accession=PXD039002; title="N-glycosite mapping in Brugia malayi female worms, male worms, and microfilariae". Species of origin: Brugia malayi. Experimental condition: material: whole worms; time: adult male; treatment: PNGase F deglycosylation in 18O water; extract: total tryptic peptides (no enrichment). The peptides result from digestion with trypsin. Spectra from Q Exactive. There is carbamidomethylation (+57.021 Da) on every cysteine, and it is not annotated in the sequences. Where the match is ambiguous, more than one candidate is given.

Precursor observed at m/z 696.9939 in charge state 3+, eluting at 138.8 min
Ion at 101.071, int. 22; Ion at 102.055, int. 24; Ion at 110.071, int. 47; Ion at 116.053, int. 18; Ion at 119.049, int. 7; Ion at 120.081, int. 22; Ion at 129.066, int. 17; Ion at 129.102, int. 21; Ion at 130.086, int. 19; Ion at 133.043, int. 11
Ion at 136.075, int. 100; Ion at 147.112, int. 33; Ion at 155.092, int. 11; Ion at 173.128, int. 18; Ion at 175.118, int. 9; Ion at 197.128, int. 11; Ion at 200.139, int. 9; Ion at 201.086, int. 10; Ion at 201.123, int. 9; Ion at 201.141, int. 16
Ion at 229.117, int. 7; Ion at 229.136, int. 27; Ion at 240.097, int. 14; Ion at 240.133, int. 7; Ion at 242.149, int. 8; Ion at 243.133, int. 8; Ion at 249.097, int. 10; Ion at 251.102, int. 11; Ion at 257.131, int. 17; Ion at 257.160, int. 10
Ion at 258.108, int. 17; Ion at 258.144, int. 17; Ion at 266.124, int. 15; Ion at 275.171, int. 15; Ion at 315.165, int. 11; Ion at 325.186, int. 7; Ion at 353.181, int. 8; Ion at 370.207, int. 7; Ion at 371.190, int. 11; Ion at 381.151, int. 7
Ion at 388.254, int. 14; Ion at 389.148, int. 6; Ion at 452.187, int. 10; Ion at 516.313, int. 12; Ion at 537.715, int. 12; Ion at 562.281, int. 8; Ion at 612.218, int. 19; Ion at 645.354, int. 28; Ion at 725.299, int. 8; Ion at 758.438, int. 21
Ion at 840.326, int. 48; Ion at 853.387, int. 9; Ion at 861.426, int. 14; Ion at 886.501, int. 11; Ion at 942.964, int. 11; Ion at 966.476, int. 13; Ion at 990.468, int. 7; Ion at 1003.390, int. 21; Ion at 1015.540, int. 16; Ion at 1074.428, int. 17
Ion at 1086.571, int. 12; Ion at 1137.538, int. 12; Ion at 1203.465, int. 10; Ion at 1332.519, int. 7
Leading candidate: HQDACLDYAEQIEQLQK (near certain)
Mods: only the fixed ones
Error: +0.8 ppm
Intensity explained: 71%
Backbone bonds with an ion: 15 of 16
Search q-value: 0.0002
Measured neutral mass: 2087.960 Da
Stretches of unproven order: H1-Q2
Matched peaks:
101.071	imm(Q)
102.055	imm(E)
110.071	imm(H)
129.102	y1-H2O
130.086	y1-NH3
133.043	imm(C(cam))
136.075	imm(Y)
147.112	y1
201.086	internal AE
201.123	internal LD-CO
229.117	internal LD
240.097	internal EQ-H2O
242.149	internal QI
243.133	internal IE
249.097	b2-NH3
257.160	y2-H2O
258.108	internal EQ
258.144	y2-NH3
266.124	b2
275.171	y2
353.181	internal EQI-H2O
370.207	internal QLQ
371.190	internal EQI
381.151	b3
388.254	y3
389.148	internal CLD
452.187	b4
516.313	y4
537.715	b9^2
612.218	b5
645.354	y5
725.299	b6
758.438	y6
840.326	b7
886.501	y7
1003.390	b8
1015.540	y8
1074.428	b9
1086.571	y9
1203.465	b10